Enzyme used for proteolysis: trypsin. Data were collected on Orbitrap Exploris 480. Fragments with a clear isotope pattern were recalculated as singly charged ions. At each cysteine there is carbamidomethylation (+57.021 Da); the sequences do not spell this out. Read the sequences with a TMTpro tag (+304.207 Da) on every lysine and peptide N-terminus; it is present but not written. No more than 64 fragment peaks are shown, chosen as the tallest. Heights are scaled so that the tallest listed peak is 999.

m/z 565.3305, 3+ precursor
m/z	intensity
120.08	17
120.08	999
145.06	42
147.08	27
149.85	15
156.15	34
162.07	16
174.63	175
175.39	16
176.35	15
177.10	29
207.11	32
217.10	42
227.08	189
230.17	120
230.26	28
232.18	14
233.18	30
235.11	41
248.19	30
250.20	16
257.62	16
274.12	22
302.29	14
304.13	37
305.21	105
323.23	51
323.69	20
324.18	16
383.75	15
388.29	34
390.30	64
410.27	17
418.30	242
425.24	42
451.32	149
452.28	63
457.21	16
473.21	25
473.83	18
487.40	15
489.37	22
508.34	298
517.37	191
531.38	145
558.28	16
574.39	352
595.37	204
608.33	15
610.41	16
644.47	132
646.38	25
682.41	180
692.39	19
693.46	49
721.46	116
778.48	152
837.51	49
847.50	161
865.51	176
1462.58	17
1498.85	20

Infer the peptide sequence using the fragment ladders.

With a charge of 3+, the precursor at m/z 565.3305 amounts to 1692.970 Da as a neutral molecule.

y-ion ladder, read starting at the C-terminus, from H2O plus a proton (19.018):
y1 451.32: +432.30 = K(+304.21)
y2 508.34: +57.02 = G
y3 595.37: +87.03 = S
y4 682.41: +87.04 = S
From the final y ion to the full peptide (MH+): 1011.57 = residues not identified by this step

b-ion ladder, read starting at the N-terminus, from a single proton (1.007):
b1 418.30: +417.29 = L/I with the terminal +304.21
b2 517.37: +99.07 = V
b3 574.39: +57.02 = G
b4 721.46: +147.07 = F
b5 778.48: +57.02 = G
b6 865.51: +87.03 = S

Given the precursor mass, the b ion at 865.51 and the y ion at 682.41 break bonds that are 147.06 apart: F

The sequence assigned to this spectrum is LVGFGSFSSGK, and its computed mass is 1692.970 Da. These steps cannot tell L from I.

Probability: 0.99
Peak labels: y1 (451.32), y2 (508.34), y3 (595.37), y4 (682.41), b1 (418.30), b2 (517.37), b3 (574.39), b4 (721.46), b5 (778.48), b6 (865.51), b6-18 (847.50), a1 (390.30), a2 (489.37), a4 (693.46), a6 (837.51), internal-GS (145.06), internal-SF-28 (207.11), internal-SF-18 (217.10), internal-SF (235.11), F immonium (120.08), cleaved tag (305.21)